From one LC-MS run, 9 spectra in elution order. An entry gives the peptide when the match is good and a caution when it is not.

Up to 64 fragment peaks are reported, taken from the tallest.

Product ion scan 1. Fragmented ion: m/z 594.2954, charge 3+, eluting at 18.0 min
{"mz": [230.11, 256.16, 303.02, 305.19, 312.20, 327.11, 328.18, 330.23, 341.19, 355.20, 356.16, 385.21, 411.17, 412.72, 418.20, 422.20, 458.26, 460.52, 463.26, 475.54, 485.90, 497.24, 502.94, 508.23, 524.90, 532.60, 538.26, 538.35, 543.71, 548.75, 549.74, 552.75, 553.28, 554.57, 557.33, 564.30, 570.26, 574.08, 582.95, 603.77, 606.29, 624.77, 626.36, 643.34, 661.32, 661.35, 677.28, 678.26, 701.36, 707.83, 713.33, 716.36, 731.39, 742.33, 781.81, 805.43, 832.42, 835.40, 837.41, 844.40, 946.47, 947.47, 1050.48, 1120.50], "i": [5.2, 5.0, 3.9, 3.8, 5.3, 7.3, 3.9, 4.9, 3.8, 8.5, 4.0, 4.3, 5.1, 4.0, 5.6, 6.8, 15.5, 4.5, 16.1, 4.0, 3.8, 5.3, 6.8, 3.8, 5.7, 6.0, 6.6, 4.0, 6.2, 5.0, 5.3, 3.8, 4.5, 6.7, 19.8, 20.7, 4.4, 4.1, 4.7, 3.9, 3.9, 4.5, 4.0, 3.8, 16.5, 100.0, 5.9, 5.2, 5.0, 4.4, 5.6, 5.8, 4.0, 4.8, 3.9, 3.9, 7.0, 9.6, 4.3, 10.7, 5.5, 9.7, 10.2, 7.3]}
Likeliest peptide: TKEVVC(pam)TNC(pam)PTGTTGK [99%]
Theoretical neutral mass: 1779.8495 Da
Source protein: Laminin subunit gamma-1 (LAMC1, P11047)
Species: Homo sapiens
Assignments:
- EVV internal, 328.18
- y8 2+, 418.20
- b4, 458.26
- y5, 463.26
- b5, 557.33
- y6, 564.30
- y11-H2O 2+, 603.77
- y7-H2O, 643.34
- y7, 661.35
- b6, 731.39
- b7, 832.42
- y8, 835.40
- b8, 946.47
- y10, 1050.48
- b9, 1120.50

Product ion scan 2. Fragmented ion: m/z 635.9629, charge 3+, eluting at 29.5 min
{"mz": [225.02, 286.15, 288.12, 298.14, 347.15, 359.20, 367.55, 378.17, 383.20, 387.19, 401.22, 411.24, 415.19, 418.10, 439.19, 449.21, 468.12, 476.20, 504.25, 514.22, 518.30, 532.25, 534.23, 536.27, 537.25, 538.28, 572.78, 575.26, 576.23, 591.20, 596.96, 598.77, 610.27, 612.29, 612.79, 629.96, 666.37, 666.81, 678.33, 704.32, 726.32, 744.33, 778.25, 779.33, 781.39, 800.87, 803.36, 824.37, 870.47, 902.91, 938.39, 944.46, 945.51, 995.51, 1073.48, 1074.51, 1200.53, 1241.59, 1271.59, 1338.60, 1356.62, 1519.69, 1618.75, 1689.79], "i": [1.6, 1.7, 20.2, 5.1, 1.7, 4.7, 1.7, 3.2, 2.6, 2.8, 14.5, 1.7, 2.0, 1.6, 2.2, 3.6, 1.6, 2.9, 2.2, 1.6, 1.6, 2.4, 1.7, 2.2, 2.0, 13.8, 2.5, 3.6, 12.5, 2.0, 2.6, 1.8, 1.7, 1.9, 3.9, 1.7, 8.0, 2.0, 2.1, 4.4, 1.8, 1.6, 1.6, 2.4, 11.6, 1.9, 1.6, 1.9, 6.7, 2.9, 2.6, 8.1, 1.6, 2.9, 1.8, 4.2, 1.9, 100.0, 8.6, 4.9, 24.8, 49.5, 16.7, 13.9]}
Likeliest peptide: TDAVYDPAEYDKHPER [99%]
Theoretical neutral mass: 1904.8541 Da
Source protein: Alpha-aminoadipic semialdehyde synthase, mitochondrial (AASS, Q9UDR5)
Species: Homo sapiens
Assignments:
- y2-H2O, 286.15
- b3, 288.12
- PAE internal, 298.14
- a4, 359.20
- VYD internal, 378.17
- y3-H2O, 383.20
- b4, 387.19
- y3, 401.22
- DAVY internal, 449.21
- y8 2+, 537.25
- y4, 538.28
- y9 2+, 572.78
- PAEYD internal, 576.23
- y10-H2O 2+, 612.29
- y10-NH3 2+, 612.79
- precursor-H2O 3+, 629.96
- y5, 666.37
- PAEYDK internal, 704.32
- b7-H2O, 744.33
- y6, 781.39
- y13-H2O 2+, 800.87
- y15 2+, 902.91
- y7, 944.46
- y8, 1073.48
- y10, 1241.59
- y11-H2O, 1338.60
- y11, 1356.62
- y12, 1519.69
- y13, 1618.75
- y14, 1689.79

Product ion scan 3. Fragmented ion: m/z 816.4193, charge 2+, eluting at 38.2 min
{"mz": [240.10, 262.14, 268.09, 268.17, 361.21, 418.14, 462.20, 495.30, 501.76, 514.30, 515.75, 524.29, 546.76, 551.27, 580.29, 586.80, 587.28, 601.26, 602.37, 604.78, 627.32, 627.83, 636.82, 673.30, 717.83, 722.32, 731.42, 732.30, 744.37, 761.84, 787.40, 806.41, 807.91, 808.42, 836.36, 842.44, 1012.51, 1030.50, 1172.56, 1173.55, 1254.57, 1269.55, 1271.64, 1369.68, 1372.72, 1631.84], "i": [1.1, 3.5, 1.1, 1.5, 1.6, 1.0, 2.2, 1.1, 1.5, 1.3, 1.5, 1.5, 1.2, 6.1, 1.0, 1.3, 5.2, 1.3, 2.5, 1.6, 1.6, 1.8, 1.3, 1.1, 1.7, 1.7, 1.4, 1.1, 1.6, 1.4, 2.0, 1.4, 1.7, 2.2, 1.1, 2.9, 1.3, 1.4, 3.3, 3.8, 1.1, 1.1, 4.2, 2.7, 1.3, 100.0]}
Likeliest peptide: RAAQLC(pam)GAGMAAVVDK [90%]
Theoretical neutral mass: 1630.8283 Da
Source protein: Hexokinase-1 (HK1, P19367)
Species: Homo sapiens
Assignments:
- y2, 262.14
- y3, 361.21
- b10 2+, 515.75
- y11 2+, 546.76
- b11 2+, 551.27
- b12 2+, 586.80
- b13-H2O 2+, 627.32
- precursor-NH3 2+, 807.91
- b8, 842.44
- b10, 1030.50
- b12, 1172.56
- b12 13C, 1173.55
- b13, 1271.64
- precursor, 1631.84

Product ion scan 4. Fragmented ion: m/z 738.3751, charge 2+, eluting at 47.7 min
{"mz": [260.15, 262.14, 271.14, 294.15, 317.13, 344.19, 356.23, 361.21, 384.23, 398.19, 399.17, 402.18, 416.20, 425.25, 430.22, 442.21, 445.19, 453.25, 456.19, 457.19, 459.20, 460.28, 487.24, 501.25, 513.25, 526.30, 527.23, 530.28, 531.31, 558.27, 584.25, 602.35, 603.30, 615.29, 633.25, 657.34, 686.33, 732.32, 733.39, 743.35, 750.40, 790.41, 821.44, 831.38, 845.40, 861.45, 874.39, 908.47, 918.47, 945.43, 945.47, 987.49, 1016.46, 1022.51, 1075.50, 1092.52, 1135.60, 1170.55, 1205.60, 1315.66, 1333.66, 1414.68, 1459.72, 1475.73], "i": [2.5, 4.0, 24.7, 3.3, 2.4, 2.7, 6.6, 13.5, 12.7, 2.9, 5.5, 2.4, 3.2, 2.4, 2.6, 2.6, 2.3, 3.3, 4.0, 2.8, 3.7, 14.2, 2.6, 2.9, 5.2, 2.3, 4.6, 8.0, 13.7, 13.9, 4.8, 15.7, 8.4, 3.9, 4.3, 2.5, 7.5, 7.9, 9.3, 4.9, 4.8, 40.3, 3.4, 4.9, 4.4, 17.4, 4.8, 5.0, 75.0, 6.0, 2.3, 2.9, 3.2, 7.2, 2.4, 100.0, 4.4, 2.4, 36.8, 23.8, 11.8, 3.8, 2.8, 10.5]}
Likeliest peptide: AAQLC(pam)GAGMAAVVDK [99%]
Theoretical neutral mass: 1474.7272 Da
Source protein: Hexokinase-1 (HK1, P19367)
Species: Homo sapiens
Assignments:
- y2, 262.14
- b3, 271.14
- GAGM internal, 317.13
- a4, 356.23
- y3, 361.21
- b4, 384.23
- y4, 460.28
- AQLC(pam) internal, 487.24
- a5, 530.28
- y5, 531.31
- b5, 558.27
- y6, 602.35
- y12 2+, 603.30
- b6, 615.29
- b7, 686.33
- y7, 733.39
- b8, 743.35
- y8, 790.41
- y9, 861.45
- b9, 874.39
- y10, 918.47
- b10, 945.43
- b11, 1016.46
- y11-NH3, 1075.50
- y11, 1092.52
- y12, 1205.60
- y13-H2O, 1315.66
- y13, 1333.66
- precursor, 1475.73

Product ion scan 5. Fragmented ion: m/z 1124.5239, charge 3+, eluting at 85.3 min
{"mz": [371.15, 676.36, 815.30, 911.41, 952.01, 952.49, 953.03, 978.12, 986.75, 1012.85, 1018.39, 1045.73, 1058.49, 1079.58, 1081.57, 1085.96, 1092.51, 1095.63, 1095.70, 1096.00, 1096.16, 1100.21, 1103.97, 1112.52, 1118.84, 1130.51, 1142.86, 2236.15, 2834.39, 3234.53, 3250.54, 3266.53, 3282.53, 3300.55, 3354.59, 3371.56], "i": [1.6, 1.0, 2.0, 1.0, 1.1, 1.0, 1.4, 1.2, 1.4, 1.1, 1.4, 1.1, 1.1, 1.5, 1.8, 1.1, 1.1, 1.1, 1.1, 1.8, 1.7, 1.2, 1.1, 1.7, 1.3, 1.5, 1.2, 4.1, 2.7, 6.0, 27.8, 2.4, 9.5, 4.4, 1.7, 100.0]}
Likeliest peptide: ESESC(pam)DC(pam)LQGFQLTHSLGGGTGSGM(ox)GTLLISK [60%]
Assignments:
- y15 2+, 676.36
- y20 2+, 952.01
- y11, 1079.58
- precursor-NH3 3+, 1118.84
- precursor, 3371.56

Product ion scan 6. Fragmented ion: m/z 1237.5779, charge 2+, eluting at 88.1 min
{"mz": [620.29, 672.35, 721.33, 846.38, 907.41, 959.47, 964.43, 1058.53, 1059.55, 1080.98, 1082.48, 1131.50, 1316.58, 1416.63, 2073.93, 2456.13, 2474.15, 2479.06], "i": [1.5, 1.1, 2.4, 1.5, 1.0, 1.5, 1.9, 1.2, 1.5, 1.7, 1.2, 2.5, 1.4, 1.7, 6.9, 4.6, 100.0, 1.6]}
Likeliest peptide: LVTSPC(pam)C(pam)IVTSTYGWTANMER [99%]
Theoretical neutral mass: 2473.1440 Da
Source protein: Heat shock protein HSP 90-alpha (HSP90AA1, P07900)
Species: Homo sapiens
Assignments:
- y5, 620.29
- b6, 672.35
- y6, 721.33
- b7, 846.38
- y7, 907.41
- b8, 959.47
- y8, 964.43
- b9, 1058.53
- y18 2+, 1080.98
- y19 2+, 1131.50
- y12, 1416.63
- y17, 2073.93
- precursor, 2474.15

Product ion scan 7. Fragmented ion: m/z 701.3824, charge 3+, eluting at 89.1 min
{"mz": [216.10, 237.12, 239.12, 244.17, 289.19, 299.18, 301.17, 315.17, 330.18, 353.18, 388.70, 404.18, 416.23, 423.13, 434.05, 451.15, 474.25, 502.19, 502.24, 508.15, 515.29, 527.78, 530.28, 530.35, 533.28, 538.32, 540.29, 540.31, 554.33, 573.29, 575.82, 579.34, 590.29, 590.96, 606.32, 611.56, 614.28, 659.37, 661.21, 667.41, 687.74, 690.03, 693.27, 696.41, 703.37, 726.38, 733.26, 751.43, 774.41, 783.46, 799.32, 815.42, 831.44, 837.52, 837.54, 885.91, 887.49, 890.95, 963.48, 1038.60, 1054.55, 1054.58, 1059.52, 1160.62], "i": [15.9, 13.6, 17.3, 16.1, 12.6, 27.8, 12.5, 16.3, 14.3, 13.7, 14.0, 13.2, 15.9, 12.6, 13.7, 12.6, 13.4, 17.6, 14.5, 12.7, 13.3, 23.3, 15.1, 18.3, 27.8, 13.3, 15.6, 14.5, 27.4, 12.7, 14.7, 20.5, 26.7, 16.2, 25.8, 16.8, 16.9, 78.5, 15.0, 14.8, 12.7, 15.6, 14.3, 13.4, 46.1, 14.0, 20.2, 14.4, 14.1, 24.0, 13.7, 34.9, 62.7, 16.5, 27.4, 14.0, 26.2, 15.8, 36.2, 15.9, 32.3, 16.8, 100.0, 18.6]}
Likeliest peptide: FTANVGIQIVGDDLTVTNPK [90%]
Theoretical neutral mass: 2101.1055 Da
Source protein: Gamma-enolase (ENO2, P09104)
Species: Homo sapiens
Assignments:
- y2, 244.17
- y10 2+, 530.28
- y5-H2O, 540.31
- b6, 590.29
- y6, 659.37
- b7, 703.37
- b8, 831.44
- y8, 887.49
- y10, 1059.52
Probably mixed in: AILQQLGLNSTC(pam)DDSILVK/3 at m/z 701.38, with b5 554.33, b6 667.41, b8 837.52, y8 963.48, b10 1038.60

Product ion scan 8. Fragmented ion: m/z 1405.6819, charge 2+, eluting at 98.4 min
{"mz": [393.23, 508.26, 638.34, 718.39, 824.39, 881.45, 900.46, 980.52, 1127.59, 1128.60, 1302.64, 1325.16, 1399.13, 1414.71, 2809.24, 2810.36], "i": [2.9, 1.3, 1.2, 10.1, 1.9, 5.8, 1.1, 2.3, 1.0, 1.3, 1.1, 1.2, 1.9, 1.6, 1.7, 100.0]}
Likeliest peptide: YFAGNLASGGAAGATSLC(pam)FVYPLDFAR [90%]
Theoretical neutral mass: 2809.3534 Da
Assignments:
- y3, 393.23
- y4, 508.26
- y6, 718.39
- b8, 824.39
- y7, 881.45
- y8, 980.52
- y9, 1127.59
- y9 13C, 1128.60
- y11, 1414.71
- precursor, 2810.36

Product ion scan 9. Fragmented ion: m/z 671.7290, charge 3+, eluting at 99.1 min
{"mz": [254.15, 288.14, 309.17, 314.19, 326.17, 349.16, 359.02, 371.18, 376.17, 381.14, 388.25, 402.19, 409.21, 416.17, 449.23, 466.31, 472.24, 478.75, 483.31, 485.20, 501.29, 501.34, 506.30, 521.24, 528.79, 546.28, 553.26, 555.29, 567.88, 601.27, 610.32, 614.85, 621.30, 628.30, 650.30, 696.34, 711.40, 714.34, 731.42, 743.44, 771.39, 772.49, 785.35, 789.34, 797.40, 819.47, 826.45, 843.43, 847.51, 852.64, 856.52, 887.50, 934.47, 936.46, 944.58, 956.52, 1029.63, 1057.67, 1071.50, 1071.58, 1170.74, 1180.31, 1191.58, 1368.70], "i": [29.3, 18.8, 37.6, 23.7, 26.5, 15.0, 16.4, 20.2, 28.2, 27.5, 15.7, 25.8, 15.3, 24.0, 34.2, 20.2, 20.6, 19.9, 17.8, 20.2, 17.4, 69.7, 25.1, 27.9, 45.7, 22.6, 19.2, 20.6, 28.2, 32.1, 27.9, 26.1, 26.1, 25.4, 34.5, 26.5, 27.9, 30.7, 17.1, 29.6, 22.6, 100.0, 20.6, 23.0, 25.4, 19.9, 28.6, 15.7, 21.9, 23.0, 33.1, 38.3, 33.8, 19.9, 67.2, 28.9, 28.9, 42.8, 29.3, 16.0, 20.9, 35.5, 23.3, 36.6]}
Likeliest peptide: VSQSEALQILTAASILQIK [90%]
Theoretical neutral mass: 2012.1518 Da
Source protein: Zinc finger and BTB domain-containing protein 20 (ZBTB20, Q9HC78)
Species: Homo sapiens
Assignments:
- y3, 388.25
- b4, 402.19
- QSEA internal, 416.17
- y4, 501.34
- y7, 772.49
- b8, 843.43
- y9, 944.58
- b9, 956.52
- y10, 1057.67
- y11, 1170.74

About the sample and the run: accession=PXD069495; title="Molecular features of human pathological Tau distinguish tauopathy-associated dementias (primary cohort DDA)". Sampled organism(s): Homo sapiens. Sample conditions: material: cerebral cortex; clinical group: Alzheimer disease; extract: sarkosyl-insoluble fraction. The enzyme used for digestion was trypsin. Instrument for these spectra: timsTOF Pro.